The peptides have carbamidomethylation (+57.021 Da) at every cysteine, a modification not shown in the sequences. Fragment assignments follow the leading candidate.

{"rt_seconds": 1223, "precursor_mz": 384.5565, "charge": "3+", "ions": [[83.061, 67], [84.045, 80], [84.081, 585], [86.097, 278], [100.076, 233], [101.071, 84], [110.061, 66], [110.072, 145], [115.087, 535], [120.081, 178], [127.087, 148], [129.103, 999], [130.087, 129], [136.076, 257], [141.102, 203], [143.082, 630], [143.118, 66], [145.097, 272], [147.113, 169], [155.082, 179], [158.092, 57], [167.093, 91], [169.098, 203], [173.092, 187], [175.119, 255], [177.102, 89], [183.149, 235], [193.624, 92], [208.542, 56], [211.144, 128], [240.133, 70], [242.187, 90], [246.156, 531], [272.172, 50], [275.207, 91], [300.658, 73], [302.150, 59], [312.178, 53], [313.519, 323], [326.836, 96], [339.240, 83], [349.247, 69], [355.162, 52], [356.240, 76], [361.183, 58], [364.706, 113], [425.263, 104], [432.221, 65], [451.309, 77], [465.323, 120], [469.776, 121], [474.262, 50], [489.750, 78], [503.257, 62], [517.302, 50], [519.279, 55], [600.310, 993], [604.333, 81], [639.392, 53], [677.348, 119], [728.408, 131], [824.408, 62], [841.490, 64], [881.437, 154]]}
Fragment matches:
* 175.119 = y1+ +R
* 246.156 = y2+ +A
* 361.183 = y3+ +D
* 432.221 = y4+ +A
* 503.257 = y5+ +A
* 600.310 = y6+ +P
* 300.658 = y6++
* 728.408 = y7+ +K
* 364.706 = y7++
* 841.490 = y8+ +L
* 469.776 = y9++ +P
* 313.519 = y9+++
* 143.082 = b2+ +AA
* 158.092 = y1-NH3+
* 115.087 = a2+
* 240.133 = internal-AAP
* 339.240 = internal-PLK
* 355.162 = internal-PAAD
* 84.081 = imm(K-NH3)
* 86.097 = imm(L/I)
Peptide: AAAPLKPAADAR (99%)
Modified residues: none | Molecular formula: C50H86N16O15 | Theoretical neutral mass: 1150.6459 Da | Precursor error: +1.6 ppm | Matched intensity: 46% | Bonds covered: 10 of 11 | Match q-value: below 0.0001 | Protein: Cytidylate kinase (cmk, A0A0J5WMI8) | Position in protein: 190-201 | Neutral mass: 1150.648 Da | Stretches of unproven order: none

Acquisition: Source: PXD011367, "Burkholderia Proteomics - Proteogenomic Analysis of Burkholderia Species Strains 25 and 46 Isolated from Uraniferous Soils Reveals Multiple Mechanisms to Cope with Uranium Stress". The specimen is from Burkholderia sp. H5.7(2011). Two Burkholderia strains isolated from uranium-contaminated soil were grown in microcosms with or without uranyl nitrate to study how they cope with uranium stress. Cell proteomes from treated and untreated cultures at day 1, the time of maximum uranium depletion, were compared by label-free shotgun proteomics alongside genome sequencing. Conditions of this sample: strain: SRS-46; genome: SAMN08567954; material: cells; treatment: uranyl nitrate; dose: 1000 µM uranium; time: 1 day; medium: 4 M medium with 0.04% yeast extract. Proteins were subjected to digestion with trypsin. Instrument used: Q Exactive.